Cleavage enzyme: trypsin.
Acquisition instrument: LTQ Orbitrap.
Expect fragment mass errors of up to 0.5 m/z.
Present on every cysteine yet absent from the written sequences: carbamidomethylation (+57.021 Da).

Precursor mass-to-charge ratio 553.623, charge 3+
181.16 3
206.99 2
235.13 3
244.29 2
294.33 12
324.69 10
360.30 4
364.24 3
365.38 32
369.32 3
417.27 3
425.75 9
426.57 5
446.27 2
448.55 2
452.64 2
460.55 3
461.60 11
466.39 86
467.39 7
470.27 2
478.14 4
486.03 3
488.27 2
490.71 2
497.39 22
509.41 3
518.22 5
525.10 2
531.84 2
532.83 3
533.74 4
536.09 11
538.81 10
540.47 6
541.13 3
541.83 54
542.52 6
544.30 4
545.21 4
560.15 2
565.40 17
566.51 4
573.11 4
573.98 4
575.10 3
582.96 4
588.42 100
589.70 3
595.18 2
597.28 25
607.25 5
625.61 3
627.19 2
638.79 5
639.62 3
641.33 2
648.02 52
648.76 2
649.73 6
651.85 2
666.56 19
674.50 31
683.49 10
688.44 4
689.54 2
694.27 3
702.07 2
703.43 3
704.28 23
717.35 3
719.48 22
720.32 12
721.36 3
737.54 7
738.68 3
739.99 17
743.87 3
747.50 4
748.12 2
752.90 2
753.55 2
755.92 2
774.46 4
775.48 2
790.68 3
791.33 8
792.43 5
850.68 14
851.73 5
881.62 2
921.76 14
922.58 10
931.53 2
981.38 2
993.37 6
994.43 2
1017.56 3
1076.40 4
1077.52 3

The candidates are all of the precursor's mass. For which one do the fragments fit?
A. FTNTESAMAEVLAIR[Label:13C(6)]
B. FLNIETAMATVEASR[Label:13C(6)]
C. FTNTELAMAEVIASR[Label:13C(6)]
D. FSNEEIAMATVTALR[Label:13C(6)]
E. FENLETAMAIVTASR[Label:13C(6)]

D, peptide FSNEEIAMATVTALR[Label:13C(6)].

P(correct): 99%
What each peak is: 181.16 y1; 235.13 b2; 294.33 y2; 365.38 y3; 369.32 y7++; 425.75 y8-H2O++; 461.60 y9-H2O++ or b8++; 466.39 y4; 467.39 y4 isotope; 478.14 b4; 497.39 b9++; 538.81 b10-H2O++; 565.40 y5; 566.51 y5 isotope; 588.42 b11-H2O++; 597.28 b11++; 607.25 b5; 648.02 b12++; 666.56 y6; 674.50 b13-H2O++; 683.49 b13++; 719.48 y7-H2O; 737.54 y7; 738.68 y7 isotope; 739.99 b14++; 791.33 b7; 792.43 b7 isotope; 993.37 b9; 994.43 b9 isotope